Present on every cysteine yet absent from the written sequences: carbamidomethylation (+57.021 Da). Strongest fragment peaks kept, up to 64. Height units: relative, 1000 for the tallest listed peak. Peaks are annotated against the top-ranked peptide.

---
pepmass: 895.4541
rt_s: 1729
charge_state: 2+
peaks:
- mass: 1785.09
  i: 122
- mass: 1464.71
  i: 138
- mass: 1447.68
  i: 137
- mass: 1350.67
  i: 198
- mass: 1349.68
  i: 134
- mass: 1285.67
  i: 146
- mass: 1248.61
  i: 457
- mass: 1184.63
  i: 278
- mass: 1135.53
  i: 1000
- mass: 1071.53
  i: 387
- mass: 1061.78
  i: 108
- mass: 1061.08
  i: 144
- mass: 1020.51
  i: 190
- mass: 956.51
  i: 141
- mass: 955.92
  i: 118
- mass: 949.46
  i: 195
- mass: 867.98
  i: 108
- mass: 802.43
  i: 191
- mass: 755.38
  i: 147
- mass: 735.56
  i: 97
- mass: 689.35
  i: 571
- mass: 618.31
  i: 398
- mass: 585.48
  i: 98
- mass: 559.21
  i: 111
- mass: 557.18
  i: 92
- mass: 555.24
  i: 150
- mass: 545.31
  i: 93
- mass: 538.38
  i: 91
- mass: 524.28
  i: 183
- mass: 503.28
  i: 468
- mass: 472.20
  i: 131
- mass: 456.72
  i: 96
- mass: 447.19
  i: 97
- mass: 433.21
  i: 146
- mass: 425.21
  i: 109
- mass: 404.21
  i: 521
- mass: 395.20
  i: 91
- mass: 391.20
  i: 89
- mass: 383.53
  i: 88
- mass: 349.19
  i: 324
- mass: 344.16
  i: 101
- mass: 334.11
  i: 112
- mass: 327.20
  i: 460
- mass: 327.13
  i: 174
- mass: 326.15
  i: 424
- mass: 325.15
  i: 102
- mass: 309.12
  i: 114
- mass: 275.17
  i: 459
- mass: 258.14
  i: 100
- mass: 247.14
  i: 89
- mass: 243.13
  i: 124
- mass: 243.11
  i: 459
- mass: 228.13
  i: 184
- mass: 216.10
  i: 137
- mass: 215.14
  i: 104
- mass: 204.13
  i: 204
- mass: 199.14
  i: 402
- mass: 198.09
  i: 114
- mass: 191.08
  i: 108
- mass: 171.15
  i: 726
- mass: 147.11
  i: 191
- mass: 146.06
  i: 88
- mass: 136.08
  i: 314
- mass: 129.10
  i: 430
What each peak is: 147.11 (y1 +K), 204.13 (y2 +G), 275.17 (y3 +A), 404.21 (y4 +E), 503.28 (y5 +V), 618.31 (y6 +D), 689.35 (y7 +A), 802.43 (y8 +I), 949.46 (y9 +M[Oxidation]), 1020.51 (y10 +A), 1135.53 (y11 +D), 1248.61 (y12 +I), 199.14 (b2 +VV), 327.20 (b3 +Q), 129.10 (y1-H2O), 258.14 (y3-NH3), 956.51 (y10-CH4SO), 1071.53 (y11-CH4SO), 1285.67 (y13-CH4SO), 524.28 (b5-H2O), 171.15 (a2), 198.09 (internal NT-H2O), 215.14 (internal TI), 216.10 (internal NT), 228.13 (internal VQ), 243.11 (internal QN), 326.15 (internal QNT-H2O), 334.11 (internal DAM[Oxidation]), 344.16 (internal QNT), 447.19 (internal IDAM[Oxidation])
Match: VVQNTIDAM[Oxidation]IADVEAGK
Posterior probability: 0.99
Lower-ranked matches: none found
PTMs: oxidation on M9 | Molecular formula: C75H128N20O28S | Intensity explained: 68% | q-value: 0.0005 | Protein match: F420-dependent methylenetetrahydromethanopterin dehydrogenase (mtd, Q50501) | Protein positions: 151-167 | Precursor neutral mass: 1788.894 Da

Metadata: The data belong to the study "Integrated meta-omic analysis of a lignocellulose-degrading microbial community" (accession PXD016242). The sample: organism: SEM1b microbial consortium (Ruminiclostridium thermocellum, Coprothermobacter proteolyticus, Methanothermobacter thermautotrophicus and others); material: cells from culture; medium: spruce cellulose medium; time: 13 h. Digestion enzyme: trypsin. Fragmentation was carried out by HCD, with Q Exactive as the instrument.